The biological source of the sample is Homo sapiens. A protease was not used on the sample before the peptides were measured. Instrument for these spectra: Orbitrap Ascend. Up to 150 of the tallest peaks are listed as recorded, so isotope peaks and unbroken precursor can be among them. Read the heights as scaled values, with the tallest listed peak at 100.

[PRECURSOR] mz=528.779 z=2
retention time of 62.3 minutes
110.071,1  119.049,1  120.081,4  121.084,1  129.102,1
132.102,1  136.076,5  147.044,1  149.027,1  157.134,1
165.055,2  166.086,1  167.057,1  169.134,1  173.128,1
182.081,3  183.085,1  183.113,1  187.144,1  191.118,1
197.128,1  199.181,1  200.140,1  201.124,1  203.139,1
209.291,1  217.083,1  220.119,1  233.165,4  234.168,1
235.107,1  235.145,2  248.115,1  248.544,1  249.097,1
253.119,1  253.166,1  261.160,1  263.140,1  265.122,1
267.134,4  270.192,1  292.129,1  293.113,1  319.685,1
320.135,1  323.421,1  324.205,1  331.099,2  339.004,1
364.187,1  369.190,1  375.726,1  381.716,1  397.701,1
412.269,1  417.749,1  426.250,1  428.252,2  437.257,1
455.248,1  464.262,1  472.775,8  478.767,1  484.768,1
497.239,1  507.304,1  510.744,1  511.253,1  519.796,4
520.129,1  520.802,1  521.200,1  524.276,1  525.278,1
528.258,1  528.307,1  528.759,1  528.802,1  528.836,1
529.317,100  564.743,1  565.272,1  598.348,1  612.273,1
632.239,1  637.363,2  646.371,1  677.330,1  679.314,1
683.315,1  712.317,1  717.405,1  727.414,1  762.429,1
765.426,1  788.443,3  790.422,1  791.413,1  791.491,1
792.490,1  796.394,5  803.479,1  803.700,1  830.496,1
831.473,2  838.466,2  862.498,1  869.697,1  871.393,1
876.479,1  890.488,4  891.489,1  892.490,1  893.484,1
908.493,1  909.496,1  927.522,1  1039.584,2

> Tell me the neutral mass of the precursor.
Using (m/z − 1.00728) × 2, the mass is 1055.543 Da.

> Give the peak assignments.
immonium F (120.081), immonium F 13C (121.084), immonium Y (136.076), y1 (166.086), y2 (267.134), b2 (292.129), y5 (637.363), a6 (762.429), y6 (765.426), b6 (790.422), y7 (893.484)

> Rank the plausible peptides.
YQQRTLTF, 0.99
Looks chimeric with: IRAAWTRAL (2+, m/z 529.32): y1 (132.102), y2 (203.139), b2 (270.192), b4 (412.269), b5 (598.348), y5 (646.371), y6 (717.405), y7 (788.443)